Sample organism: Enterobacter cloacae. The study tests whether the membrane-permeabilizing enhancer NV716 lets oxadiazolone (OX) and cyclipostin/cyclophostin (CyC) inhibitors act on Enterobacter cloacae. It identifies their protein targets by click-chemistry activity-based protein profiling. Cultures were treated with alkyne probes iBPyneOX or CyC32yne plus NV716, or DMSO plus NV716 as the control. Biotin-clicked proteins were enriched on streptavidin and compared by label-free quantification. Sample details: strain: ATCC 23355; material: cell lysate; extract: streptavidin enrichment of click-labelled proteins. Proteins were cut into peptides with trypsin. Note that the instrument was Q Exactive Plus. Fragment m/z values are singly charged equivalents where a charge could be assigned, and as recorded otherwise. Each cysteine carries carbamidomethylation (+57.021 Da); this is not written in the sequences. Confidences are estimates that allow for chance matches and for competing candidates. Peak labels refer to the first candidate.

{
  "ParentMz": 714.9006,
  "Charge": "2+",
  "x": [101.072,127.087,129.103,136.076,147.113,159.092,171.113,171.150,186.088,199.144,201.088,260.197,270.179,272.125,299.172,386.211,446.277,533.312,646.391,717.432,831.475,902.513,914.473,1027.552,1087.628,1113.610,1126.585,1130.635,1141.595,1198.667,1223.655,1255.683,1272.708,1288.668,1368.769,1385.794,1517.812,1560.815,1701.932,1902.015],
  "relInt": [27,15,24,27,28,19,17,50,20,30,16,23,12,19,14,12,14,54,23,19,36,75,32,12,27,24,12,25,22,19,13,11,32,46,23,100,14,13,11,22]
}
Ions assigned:
y1+	147.113
y2+	260.197
y3+	446.277
y4+	533.312
y5+	646.391
y6+	717.432
y7+	831.475
y8+	902.513
y10+	1130.635
b2+	171.113
b3+	299.172
y1-H2O+	129.103
y10-NH3+	1113.610
immonium Q	101.072
immonium W	159.092
Candidate: IGQGK[+43.0058]ANAISWLK
Estimated probability: 0.90
Mods: carbamylation on K5
Molecular formula: C64H105N19O18
Theoretical neutral mass: 1427.7885 Da
Protein: Protein RecA (recA, A0ABD0BP87)
Position in protein: 299-311
Species: Enterobacter cloacae
Stretches of unproven order: I1-G2, G4-K5